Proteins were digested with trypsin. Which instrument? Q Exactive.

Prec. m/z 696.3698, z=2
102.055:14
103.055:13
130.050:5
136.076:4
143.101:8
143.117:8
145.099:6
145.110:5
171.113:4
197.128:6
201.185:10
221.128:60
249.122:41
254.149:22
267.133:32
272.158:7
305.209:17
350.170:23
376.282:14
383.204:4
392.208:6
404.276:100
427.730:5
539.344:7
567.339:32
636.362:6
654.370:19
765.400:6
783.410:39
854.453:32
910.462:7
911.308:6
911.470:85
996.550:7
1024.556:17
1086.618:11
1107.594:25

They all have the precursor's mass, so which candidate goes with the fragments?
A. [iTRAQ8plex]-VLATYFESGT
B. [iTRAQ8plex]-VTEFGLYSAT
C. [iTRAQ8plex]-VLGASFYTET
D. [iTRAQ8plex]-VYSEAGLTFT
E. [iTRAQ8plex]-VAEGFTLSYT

Answer D: [iTRAQ8plex]-VYSEAGLTFT.

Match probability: 0.99
What each peak is: 404.276: b1 | 911.470: b6 | 249.122: y2-H2O | 783.410: b4 | 267.133: y2 | 854.453: b5 | 567.339: b2 | 1107.594: b8-H2O | 350.170: y3-H2O | 254.149: int GLT-H2O | 654.370: b3 | 1024.556: b7 | 305.209: tag ion | 376.282: a1 | 102.055: y1-H2O | 143.117: int GL-CO | 539.344: a2 | 272.158: int GLT | 765.400: b4-H2O | 636.362: b3-H2O | 171.113: int GL | 136.076: imm Y